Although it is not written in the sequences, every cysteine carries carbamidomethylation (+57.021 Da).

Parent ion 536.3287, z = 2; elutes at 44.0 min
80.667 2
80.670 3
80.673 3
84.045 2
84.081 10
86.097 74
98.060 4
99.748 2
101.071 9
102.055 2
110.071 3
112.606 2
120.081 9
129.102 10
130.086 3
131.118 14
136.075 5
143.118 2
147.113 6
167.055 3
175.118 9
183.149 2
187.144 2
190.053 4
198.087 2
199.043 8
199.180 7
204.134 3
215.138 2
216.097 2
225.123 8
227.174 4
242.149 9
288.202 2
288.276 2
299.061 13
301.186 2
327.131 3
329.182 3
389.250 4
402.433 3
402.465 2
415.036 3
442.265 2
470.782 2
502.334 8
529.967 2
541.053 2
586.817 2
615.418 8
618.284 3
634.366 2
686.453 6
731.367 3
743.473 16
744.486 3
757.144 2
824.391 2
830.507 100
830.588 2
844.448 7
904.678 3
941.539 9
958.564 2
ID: IQSGALLITR, very high, 99%
Modified residues: none; Formula: C47H86N14O14; Error: -1.8 ppm; Share of listed intensity explained: 65%; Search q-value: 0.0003; Protein match: Sorting nexin, putative (A0A3Q0KSM7); Stretches of unproven order: I8-T9
Fragment ions: 175.118 is y1 +R; 389.250 is y3 +IT; 502.334 is y4 +L; 615.418 is y5 +L; 686.453 is y6 +A; 743.473 is y7 +G; 830.507 is y8 +S; 958.564 is y9 +Q; 242.149 is b2 +IQ; 329.182 is b3 +S; 941.539 is y9-NH3; 470.782 is y9-H2O 2+; 225.123 is b2-NH3; 301.186 is a3; 187.144 is int IT-CO; 198.087 is int QS-H2O; 199.180 is int LL-CO; 215.138 is int IT; 216.097 is int QS; 227.174 is int LL; 84.045 is immonium Q-NH3; 86.097 is immonium L/I; 101.071 is immonium Q

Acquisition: Origin (species): Schistosoma mansoni. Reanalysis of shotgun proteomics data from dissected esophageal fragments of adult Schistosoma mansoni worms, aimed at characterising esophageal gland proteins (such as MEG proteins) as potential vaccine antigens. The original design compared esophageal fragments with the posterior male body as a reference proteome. Conditions of this sample: material: esophageal fragment of adult worm; time: adult, 45 days after mouse infection. Proteins were cut into peptides with trypsin. Data acquired on Q Exactive HF.